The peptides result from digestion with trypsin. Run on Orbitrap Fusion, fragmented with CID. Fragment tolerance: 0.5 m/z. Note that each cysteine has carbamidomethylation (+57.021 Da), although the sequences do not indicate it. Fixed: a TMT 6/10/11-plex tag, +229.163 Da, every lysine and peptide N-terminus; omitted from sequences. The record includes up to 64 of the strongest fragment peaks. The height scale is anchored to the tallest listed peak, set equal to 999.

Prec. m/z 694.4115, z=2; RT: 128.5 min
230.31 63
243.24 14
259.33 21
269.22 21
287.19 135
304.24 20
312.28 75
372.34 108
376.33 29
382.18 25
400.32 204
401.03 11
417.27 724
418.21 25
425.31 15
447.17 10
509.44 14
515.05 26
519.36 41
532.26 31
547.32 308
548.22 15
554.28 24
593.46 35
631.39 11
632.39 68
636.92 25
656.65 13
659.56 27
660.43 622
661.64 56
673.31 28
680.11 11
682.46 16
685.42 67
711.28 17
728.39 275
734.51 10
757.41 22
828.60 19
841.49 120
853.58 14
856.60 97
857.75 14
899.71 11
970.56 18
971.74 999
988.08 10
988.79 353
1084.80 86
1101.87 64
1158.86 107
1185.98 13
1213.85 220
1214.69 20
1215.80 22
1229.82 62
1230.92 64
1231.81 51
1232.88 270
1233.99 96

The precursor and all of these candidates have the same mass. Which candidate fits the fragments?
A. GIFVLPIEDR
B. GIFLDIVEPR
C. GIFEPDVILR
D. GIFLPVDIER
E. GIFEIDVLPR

Answer: D
Matched b and y ions by option: 9 for A, 11 for B, 8 for C, 17 for D and 7 for E.

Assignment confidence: 99%
Labelled peaks:
y2: 304.24
y3: 417.27
y4: 532.26
y6: 728.39
y7: 841.49
y8: 988.79
b1: 287.19
b2: 400.32
b3: 547.32
b4: 660.43
b5: 757.41
b6: 856.60
b7: 971.74
b8: 1084.80
b9: 1213.85
b2-H2O: 382.18
a1: 259.33
a2: 372.34
a3: 519.36
a4: 632.39
precursor-H2O^2+: 685.42
y3 M+1: 418.21
b3 M+1: 548.22
b6 M+1: 857.75
b9 M+1: 1214.69